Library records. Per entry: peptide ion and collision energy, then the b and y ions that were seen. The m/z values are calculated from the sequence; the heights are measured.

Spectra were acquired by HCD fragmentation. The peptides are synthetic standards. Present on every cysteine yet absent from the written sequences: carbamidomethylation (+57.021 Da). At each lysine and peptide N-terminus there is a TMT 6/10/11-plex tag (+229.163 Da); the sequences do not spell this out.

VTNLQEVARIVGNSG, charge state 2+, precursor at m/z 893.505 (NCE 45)
```
163.071 : 6.0 (y2)
329.239 : 73.0 (b1)
430.286 : 40.0 (b2)
544.329 : 100.0 (b3)
620.864 : 8.0 (b9 2+)
657.413 : 50.0 (b4)
702.389 : 8.0 (y7)
773.426 : 11.0 (y8)
785.472 : 52.0 (b5)
872.495 : 23.0 (y9)
914.514 : 60.0 (b6)
1001.537 : 7.0 (y10)
1013.583 : 9.0 (b7)
1084.620 : 8.0 (b8)
1129.596 : 9.0 (y11)
1242.680 : 7.0 (y12)
1356.723 : 7.0 (y13)
1457.771 : 9.0 (y14)
```

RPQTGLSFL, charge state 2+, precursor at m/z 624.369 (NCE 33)
```
132.102 : 12.0 (y1)
279.170 : 48.0 (y2)
356.719 : 6.0 (b4 2+)
366.202 : 7.0 (y3)
385.230 : 13.0 (b5 2+)
386.271 : 29.0 (b1)
441.772 : 33.0 (b6 2+)
485.288 : 100.0 (b7 2+)
558.822 : 82.0 (b8 2+)
611.383 : 4.0 (b3)
637.356 : 2.0 (y6)
712.430 : 2.0 (b4)
769.452 : 5.0 (b5)
862.467 : 6.0 (y8)
882.536 : 13.0 (b6)
969.568 : 23.0 (b7)
1116.636 : 5.0 (b8)
```

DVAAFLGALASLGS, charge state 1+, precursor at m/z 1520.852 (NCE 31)
```
345.197 : 100.0 (b1)
444.266 : 25.0 (b2)
515.303 : 28.0 (b3)
586.340 : 52.0 (b4)
733.408 : 75.0 (b5)
846.492 : 61.0 (b6)
903.514 : 48.0 (b7)
974.551 : 75.0 (b8)
1087.635 : 55.0 (b9)
1158.672 : 41.0 (b10)
1245.704 : 22.0 (b11)
1358.788 : 6.0 (b12)
1415.810 : 6.0 (b13)
```